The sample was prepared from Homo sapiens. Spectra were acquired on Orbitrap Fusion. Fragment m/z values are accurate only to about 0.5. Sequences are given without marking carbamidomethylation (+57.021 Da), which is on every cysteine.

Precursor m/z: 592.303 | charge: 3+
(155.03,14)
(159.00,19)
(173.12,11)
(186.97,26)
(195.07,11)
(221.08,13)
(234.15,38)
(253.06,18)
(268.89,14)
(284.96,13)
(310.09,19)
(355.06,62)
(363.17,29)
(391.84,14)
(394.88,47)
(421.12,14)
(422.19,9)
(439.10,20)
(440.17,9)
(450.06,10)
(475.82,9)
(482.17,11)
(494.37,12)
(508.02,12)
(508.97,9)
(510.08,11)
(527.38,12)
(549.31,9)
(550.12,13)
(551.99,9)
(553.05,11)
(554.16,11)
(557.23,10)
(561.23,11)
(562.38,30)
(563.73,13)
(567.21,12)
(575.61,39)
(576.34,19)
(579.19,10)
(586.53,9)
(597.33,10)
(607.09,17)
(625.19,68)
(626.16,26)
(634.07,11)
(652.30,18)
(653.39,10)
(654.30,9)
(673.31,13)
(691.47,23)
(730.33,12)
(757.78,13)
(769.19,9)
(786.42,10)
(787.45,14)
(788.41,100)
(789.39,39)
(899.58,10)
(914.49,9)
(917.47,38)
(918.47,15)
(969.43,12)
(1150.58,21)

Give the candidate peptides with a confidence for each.
GEEGHDPK(+8.01)EPEQLR(+10.01)K(+8.01)
Estimated probability: 0.99
Other possibilities: none close

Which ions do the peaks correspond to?
788.41 = y6, 625.19 = b6, 355.06 = b4-H2O, 394.88 = y6++, 575.61 = y9++, 789.39 = y6 isotope, 917.47 = y7, 562.38 = y4, 626.16 = b6 isotope, 186.97 = b2, 691.47 = y5, 1150.58 = y9, 159.00 = a2, 607.09 = b11++ or b6-H2O, 918.47 = y7 isotope, 155.03 = y1, 494.37 = b9++, 730.33 = y12++, 527.38 = y8++, 482.17 = a5, 510.08 = b5, 586.53 = parent-H2O+++

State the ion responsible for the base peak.
m/z 788.41 is assigned as y6, that is, the last 6 residues (PEQLRK), charge 1+.

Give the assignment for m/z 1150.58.
It is y9 at m/z 1150.58: the last 9 residues (PKEPEQLRK), charge 1+.

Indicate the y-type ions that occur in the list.
y1, y4, y5, y6, y7, y8, y9 and y12.

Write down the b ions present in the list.
b2, b5, b6 and b9.